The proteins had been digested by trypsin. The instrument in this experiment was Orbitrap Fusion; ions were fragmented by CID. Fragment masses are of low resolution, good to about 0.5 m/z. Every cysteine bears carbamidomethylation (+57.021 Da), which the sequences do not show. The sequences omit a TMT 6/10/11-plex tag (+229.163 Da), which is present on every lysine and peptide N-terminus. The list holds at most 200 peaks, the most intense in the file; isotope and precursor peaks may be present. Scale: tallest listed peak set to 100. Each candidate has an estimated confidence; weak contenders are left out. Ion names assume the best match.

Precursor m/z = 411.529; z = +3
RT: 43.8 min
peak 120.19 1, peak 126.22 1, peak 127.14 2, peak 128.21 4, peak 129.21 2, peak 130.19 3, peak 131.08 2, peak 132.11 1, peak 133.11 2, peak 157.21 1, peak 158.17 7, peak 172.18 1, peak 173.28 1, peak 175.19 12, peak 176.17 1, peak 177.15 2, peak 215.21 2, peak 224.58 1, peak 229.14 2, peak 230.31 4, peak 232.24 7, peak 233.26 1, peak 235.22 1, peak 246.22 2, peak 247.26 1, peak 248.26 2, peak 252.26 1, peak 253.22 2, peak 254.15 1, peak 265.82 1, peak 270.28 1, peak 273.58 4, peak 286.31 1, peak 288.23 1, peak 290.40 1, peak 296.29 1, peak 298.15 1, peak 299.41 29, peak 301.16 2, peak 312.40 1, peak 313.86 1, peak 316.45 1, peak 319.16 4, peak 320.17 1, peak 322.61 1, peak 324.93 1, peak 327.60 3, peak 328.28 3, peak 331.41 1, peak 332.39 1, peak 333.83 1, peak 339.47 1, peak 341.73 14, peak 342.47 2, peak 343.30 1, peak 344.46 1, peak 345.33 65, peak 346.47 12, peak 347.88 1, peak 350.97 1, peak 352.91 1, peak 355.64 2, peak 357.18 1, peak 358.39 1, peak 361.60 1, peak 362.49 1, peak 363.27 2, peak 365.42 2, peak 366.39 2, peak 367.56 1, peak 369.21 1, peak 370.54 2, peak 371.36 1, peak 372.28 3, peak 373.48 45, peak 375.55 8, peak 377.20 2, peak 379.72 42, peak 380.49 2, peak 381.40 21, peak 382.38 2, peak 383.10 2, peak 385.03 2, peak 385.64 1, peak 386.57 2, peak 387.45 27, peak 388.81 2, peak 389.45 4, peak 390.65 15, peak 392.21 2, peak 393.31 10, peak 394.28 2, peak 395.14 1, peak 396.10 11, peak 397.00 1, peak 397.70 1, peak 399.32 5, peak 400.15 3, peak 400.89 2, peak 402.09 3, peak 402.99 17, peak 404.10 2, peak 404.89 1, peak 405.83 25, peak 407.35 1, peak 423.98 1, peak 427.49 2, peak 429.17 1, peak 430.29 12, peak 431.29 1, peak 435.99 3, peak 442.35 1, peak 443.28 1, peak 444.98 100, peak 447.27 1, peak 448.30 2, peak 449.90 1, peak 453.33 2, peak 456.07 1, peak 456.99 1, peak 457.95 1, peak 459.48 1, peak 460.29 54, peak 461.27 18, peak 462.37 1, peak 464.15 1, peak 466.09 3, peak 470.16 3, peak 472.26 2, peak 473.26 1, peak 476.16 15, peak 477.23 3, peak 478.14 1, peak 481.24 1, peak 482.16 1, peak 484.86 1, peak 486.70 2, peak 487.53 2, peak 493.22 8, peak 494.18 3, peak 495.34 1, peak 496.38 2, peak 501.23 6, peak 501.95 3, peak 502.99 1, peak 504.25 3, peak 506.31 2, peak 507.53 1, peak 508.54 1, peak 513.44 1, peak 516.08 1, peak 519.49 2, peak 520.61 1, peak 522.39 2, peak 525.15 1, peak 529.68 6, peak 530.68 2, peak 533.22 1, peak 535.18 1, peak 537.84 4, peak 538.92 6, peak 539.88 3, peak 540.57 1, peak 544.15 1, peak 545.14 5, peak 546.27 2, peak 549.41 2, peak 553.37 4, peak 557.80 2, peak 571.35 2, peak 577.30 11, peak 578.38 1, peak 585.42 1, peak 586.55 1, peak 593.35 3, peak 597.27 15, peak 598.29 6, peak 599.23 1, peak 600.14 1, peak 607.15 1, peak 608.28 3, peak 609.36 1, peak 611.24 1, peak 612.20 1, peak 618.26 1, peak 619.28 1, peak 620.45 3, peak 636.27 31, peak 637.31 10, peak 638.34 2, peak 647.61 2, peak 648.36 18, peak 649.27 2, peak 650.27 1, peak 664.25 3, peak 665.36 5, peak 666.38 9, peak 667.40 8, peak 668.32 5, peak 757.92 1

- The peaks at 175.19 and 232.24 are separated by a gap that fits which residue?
  Gap of 57.05 observed, consistent with residue mass 57.02 for glycine (G).

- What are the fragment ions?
  y1 (175.19), y2 (232.24), y4 (460.29), y5 (597.27), y5^2+ (299.41), b2 (476.16), b3 (636.27), b4^2+ (387.45), a2 (448.30), a3 (608.28), y3 or b1 (345.33), y7^2+ or b5^2+ (444.98), prec-H2O^3+ (405.83), y4 iso1 (461.27), b2 iso1 (477.23), y5 iso1 (598.29), b3 iso1 (637.31)

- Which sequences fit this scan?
  1. DMCHDLGR	0.99

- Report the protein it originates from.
  Thermostable carboxypeptidase 1 (PAPYR_1350, A0ABQ8UWN3), residues 3301 to 3308.

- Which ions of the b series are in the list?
  b2, b3 and b4.

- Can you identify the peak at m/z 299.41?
  The signal at m/z 299.41 is annotated y5^2+: the last 5 residues (HDLGR), charge 2+.

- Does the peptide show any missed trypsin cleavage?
  Missed sites: 0.